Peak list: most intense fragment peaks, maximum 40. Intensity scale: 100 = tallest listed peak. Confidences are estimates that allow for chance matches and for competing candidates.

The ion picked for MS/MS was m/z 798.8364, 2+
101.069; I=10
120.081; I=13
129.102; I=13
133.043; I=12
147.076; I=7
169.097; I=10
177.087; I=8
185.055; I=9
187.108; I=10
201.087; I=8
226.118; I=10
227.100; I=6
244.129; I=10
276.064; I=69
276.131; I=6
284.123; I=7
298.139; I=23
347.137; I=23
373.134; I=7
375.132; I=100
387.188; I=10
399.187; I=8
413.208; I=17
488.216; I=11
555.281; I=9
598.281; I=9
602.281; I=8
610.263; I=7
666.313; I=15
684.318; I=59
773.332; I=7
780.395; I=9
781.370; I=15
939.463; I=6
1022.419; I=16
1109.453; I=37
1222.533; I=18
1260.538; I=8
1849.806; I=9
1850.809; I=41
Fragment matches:
177.087,y2
1022.419,y10
1109.453,y11
1222.533,y12
276.064,b2
375.132,b3
488.216,b4
133.043,a1
347.137,a3
244.129,int. DK
Match: C[+57.0215]DVISGDKVDGNC[+57.0215]TG (confidence 90%)
Mods: carbamidomethylation on C1 and carbamidomethylation on C13; Elemental formula: C61H101N19O27S2; Monoisotopic mass: 1595.6556 Da; Precursor mass error: +1.7 ppm; Bonds covered: 5 of 14; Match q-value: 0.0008; Precursor neutral mass: 1595.658 Da

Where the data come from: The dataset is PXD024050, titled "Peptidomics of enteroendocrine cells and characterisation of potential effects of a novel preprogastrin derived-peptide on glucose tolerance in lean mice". Biological source: Mus musculus. Enzyme field: none; sample not digested. The data come from Q Exactive.